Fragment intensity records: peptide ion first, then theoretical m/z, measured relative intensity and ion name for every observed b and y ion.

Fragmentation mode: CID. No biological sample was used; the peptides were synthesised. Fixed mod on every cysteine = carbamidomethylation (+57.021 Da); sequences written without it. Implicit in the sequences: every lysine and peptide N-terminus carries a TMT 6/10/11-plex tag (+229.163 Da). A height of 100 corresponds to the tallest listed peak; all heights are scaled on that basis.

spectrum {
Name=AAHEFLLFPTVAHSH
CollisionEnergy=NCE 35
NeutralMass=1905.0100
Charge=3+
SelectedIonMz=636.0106
M/Z;Int.;label
243.11;1.00;y2
255.16;2.00;b3++
319.68;9.00;b4++
372.24;1.00;b2
374.69;7.00;y7++
380.17;2.00;y3
393.21;25.00;b5++
448.22;7.00;y8++
449.75;100.00;b6++
451.20;4.00;y4
506.29;68.99;b7++
509.30;4.00;b3
550.27;3.00;y5
561.31;1.00;y10++
579.83;29.00;b8++
628.36;2.00;b9++
651.32;3.00;y6
678.88;2.00;b10++
699.36;1.00;y12++
748.37;70.02;y7
763.93;3.00;b12++
785.41;2.00;b5
832.46;2.00;b13++
875.98;6.00;b14++
895.44;26.00;y8
898.50;3.00;b6
1008.53;10.00;y9
1011.58;6.00;b7
1121.61;2.00;y10
1158.65;4.00;b8
}

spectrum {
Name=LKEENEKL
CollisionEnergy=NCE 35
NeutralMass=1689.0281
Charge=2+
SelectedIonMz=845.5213
M/Z;Int.;label
343.25;14.00;b1
479.80;2.00;b4++
489.36;100.00;y2
536.82;5.00;b5++
601.35;25.00;b6++
618.40;32.01;y3
674.40;62.99;y7++
700.51;48.00;b2
732.45;77.98;y4
829.55;79.00;b3
861.49;29.00;y5
958.60;39.99;b4
990.53;31.01;y6
1072.64;16.00;b5
1201.68;47.00;b6
1347.79;16.00;y7
}

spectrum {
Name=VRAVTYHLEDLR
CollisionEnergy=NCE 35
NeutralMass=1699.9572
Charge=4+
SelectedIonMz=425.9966
M/Z;Int.;label
175.12;1.00;y1
243.17;2.00;b2++
288.20;35.01;y2
323.18;5.00;y5++
352.88;12.00;b7+++
390.57;5.00;b8+++
391.71;1.00;y6++
403.23;6.00;y3
433.59;6.00;b9+++
460.28;20.00;b6++
471.93;100.00;b10+++
523.77;1.00;y8++
528.81;32.01;b7++
532.27;11.00;y4
585.35;1.00;b8++
645.36;6.00;y5
}

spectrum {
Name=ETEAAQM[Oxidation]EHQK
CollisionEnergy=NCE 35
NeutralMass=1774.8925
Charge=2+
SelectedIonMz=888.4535
M/Z;Int.;label
376.28;66.65;y1
504.33;66.65;y2
589.30;100.00;b3
641.39;100.00;y3
660.34;66.65;b4
731.38;33.33;b5
770.44;33.33;y4
859.44;66.65;b6
1116.57;33.33;y7
1187.60;33.33;y8
1272.57;33.33;b9
}

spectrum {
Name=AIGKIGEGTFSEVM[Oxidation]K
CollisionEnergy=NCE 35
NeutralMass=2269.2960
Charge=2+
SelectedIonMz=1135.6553
M/Z;Int.;label
376.28;33.33;y1
523.31;50.00;y2
824.97;33.33;b12++
828.57;83.35;b4
838.45;50.00;y5
874.50;16.66;b13++
929.01;16.66;y13++
941.65;100.00;b5
985.52;50.00;y6
998.68;50.00;b6
1086.57;100.00;y7
1127.72;66.65;b7
1143.59;33.33;y8
1285.79;33.33;b9
1329.66;66.65;y10
1432.86;16.66;b10
1442.74;33.33;y11
1648.93;66.65;b12
1748.00;33.33;b13
1857.02;33.33;y13
1895.03;33.33;b14
}

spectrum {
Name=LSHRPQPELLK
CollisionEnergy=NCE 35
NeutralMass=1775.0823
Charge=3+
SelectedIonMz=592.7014
M/Z;Int.;label
245.18;19.23;y2++
284.18;3.85;b3++
343.25;30.76;b1
362.23;26.93;b4++
376.28;61.52;y1
410.75;11.54;b5++
414.77;23.07;y5++
430.29;19.23;b2
474.78;26.93;b6++
489.36;42.31;y2
523.31;7.69;b7++
527.33;11.54;y7++
567.35;19.23;b3
602.44;50.00;y3
605.38;11.54;y8++
644.37;26.93;b9++
673.91;30.76;y9++
700.91;42.31;b10++
717.42;100.00;y10++
723.45;19.23;b4
731.49;23.07;y4
828.54;88.48;y5
948.56;3.85;b6
1053.65;26.93;y7
}

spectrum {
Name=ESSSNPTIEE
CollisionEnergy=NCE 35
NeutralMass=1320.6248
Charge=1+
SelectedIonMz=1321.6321
M/Z;Int.;label
446.24;4.00;b2
533.28;7.00;b3
588.29;4.00;y5
620.31;12.00;b4
734.35;93.99;b5
831.40;8.00;b6
932.45;48.00;b7
963.43;2.00;y9
1045.54;83.98;b8
1174.58;100.00;b9
}

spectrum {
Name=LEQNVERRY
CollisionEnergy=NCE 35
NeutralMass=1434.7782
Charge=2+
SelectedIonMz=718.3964
M/Z;Int.;label
338.18;8.00;y2
343.25;7.00;b1
472.30;26.00;b2
482.75;5.00;y7++
494.28;32.01;y3
547.27;1.00;y8++
549.81;11.00;b7++
600.36;6.00;b3
623.33;1.00;y4
627.86;100.00;b8++
813.47;10.00;b5
836.44;2.00;y6
942.51;70.02;b6
964.50;12.00;y7
1093.54;2.00;y8
1098.61;11.00;b7
}

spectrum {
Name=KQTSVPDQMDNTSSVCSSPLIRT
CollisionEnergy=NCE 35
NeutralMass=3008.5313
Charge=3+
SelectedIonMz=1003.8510
M/Z;Int.;label
294.22;2.00;b1++
358.25;4.00;b2++
389.25;4.00;y3
408.77;10.00;b3++
452.29;37.01;b4++
501.82;47.00;b5++
502.33;21.00;y4
516.78;2.00;y9++
550.35;4.00;b6++
587.43;28.00;b1
599.39;41.99;y5
607.86;100.00;b7++
654.33;2.00;y12++
671.89;41.99;b8++
686.42;23.00;y6
711.36;2.00;y13++
715.49;13.00;b2
737.41;25.00;b9++
768.87;2.00;y14++
773.45;36.01;y7
794.92;79.98;b10++
816.53;15.00;b3
834.39;3.00;y15++
851.95;49.00;b11++
898.42;3.00;y16++
902.47;46.00;b12++
903.57;68.02;b4
933.48;99.02;y8
945.99;18.99;b13++
955.93;3.00;y17++
989.50;9.00;b14++
1004.46;2.00;y18++
1032.55;33.01;y9
1039.04;24.00;b15++
1053.99;3.00;y19++
1097.51;1.00;y20++
1099.69;1.00;b6
1119.05;7.00;b16++
1119.58;60.99;y10
1148.03;1.00;y21++
1162.57;15.00;b17++
1206.08;12.00;b18++
1206.61;81.98;y11
1212.06;1.00;y22++
1214.71;22.00;b7
1254.61;2.00;b19++
1307.66;25.00;y12
1311.15;8.00;b20++
1342.77;8.00;b8
1367.69;18.99;b21++
1421.71;47.00;y13
1473.81;5.00;b9
1536.73;21.00;y14
1588.84;5.00;b10
1667.77;7.00;y15
1702.88;1.00;b11
1795.83;17.00;y16
1910.86;2.00;y17
}

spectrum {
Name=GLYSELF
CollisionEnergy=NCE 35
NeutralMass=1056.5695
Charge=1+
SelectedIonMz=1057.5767
M/Z;Int.;label
400.28;13.00;b2
563.34;21.00;b3
650.37;18.99;b4
658.31;2.00;y5
771.39;21.00;y6
779.41;100.00;b5
892.50;77.98;b6
}

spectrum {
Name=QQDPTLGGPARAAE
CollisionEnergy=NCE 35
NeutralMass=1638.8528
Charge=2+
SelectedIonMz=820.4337
M/Z;Int.;label
358.23;6.00;b1
446.24;1.00;y4
486.29;5.00;b2
601.31;100.00;b3
614.33;1.00;y6
671.35;2.00;y7
675.87;9.00;b11++
698.37;2.00;b4
711.39;10.00;b12++
728.37;11.00;y8
746.91;14.00;b13++
799.41;4.00;b5
841.45;2.00;y9
912.50;5.00;b6
969.52;3.00;b7
1026.54;3.00;b8
1039.55;99.02;y11
1154.58;3.00;y12
1194.63;1.00;b10
1282.64;2.00;y13
}